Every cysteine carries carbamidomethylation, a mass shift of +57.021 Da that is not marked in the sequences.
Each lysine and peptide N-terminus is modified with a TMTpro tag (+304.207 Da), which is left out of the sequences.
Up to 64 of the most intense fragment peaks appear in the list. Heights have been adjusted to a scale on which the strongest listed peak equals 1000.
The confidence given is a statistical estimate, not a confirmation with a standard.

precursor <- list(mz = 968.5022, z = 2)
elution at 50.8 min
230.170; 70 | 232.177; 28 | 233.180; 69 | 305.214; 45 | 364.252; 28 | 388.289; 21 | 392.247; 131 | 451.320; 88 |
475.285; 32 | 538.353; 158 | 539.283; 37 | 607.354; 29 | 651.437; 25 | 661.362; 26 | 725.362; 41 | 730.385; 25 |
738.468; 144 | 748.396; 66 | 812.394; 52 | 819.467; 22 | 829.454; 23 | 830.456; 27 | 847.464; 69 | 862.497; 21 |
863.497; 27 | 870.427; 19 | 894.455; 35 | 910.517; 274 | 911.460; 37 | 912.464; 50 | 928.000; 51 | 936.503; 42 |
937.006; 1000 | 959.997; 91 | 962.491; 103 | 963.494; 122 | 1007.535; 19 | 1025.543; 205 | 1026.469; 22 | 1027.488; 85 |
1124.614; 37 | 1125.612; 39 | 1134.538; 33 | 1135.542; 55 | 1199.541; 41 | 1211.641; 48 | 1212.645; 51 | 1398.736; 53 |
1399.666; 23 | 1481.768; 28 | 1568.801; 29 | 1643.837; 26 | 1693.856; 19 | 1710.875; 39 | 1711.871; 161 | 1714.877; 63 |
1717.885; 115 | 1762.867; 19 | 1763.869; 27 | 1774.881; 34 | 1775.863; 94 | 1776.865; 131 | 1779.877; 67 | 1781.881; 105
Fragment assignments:
451.32 → y(1) +K
538.35 → y(2) +S
651.44 → y(3) +I
738.47 → y(4) +S
910.52 → y(6) +GD
1025.54 → y(7) +N[Deamidated]
1124.61 → y(8) +V
1211.64 → y(9) +S
392.25 → b(1) +S
539.28 → b(2) +M[Oxidation]
725.36 → b(3) +W
812.39 → b(4) +S
911.46 → b(5) +V
1007.54 → y(7)-H2O
475.29 → b(2)-CH4SO
661.36 → b(3)-CH4SO
748.40 → b(4)-CH4SO
847.46 → b(5)-CH4SO
962.49 → b(6)-CH4SO
1134.54 → b(8)-CH4SO
364.25 → a(1)
936.50 → precursor-CH4SO^2
960.00 → precursor-NH3^2
305.21 → intact tag
963.49 → b(6)-CH4SO M+1
1125.61 → y(8) M+1
1212.65 → y(9) M+1
Interpretation: SM[Oxidation]WSVN[Deamidated]GDSISK
Match probability: 0.99
Competing matches: nothing close
Mods: oxidation on M2 and deamidation on N6 | Formula: C71[13C]14H136N16[15N]4O28S | Cleavages seen: 10 of 11 | Protein's organism: Mus musculus | Observed mass: 1934.990 Da

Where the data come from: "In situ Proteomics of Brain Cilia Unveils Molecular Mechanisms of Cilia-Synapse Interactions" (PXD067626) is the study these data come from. Sample: Mus musculus. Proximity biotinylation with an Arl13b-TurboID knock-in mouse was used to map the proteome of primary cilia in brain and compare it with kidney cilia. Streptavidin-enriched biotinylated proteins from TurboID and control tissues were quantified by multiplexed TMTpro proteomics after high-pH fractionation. Recorded for this sample: extract: streptavidin-enriched biotinylated proteins; fraction: fraction 7. Cleavage enzyme: trypsin. Fragmentation by HCD.